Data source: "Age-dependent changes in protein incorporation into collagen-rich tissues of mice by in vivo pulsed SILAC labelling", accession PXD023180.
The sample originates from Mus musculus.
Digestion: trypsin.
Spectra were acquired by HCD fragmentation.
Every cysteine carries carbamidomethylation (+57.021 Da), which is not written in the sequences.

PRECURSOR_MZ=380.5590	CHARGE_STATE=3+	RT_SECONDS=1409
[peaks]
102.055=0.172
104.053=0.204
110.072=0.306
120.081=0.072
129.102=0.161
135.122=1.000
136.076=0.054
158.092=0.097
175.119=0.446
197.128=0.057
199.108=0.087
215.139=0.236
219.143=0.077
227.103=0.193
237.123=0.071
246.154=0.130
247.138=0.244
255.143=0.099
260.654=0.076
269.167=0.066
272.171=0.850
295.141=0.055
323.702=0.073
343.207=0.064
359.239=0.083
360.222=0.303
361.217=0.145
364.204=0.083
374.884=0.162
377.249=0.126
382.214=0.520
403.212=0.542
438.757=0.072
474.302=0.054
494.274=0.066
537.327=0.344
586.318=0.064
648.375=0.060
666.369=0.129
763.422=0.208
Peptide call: none found
Neutral mass: 1138.655 Da